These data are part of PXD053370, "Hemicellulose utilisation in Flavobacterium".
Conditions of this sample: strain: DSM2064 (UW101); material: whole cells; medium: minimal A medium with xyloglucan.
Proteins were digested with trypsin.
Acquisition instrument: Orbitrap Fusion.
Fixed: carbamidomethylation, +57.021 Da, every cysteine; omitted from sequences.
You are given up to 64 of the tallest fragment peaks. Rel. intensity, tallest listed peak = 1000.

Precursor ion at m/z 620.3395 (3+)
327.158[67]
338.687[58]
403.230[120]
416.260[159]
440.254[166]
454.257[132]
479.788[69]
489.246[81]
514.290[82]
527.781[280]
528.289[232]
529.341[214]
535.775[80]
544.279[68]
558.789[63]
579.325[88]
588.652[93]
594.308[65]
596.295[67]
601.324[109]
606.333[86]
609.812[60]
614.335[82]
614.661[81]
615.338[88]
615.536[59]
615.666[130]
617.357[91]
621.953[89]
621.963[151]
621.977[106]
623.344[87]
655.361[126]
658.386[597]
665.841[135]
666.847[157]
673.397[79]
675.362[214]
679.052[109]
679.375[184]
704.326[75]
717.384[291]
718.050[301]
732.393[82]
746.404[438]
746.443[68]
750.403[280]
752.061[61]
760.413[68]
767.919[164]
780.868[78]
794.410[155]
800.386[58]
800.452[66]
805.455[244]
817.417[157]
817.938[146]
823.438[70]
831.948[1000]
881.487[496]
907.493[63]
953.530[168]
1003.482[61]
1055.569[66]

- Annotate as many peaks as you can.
  403.230: y6^2+; 416.260: y3; 454.257: b8^2+; 527.781: b9^2+; 529.341: y4; 601.324: b10^2+; 614.335: precursor-H2O^3+; 614.661: precursor-NH3^3+; 623.344: y10-H2O^2+; 658.386: y5; 665.841: b11^2+; 675.362: b6-H2O; 767.919: y12^2+; 794.410: b7; 805.455: y6; 823.438: y13-NH3^2+; 831.948: y13^2+; 881.487: y14^2+; 907.493: b8

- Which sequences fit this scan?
  1) PVQDRPTLFFEIIQR (99%)

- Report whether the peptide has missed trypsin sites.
  None.

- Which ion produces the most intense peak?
  The peak at m/z 831.948 comes from y13^2+, that is, the last 13 residues (QDRPTLFFEIIQR), charge 2+.

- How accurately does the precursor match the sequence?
  Theory gives m/z 620.3440; the error is then -7.2 ppm.

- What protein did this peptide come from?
  4-hydroxyphenylpyruvate dioxygenase (NU08_1716, A0A444W166, Flavobacterium anhuiense), residues 344 to 358 (other genes whose proteins hold it: 1).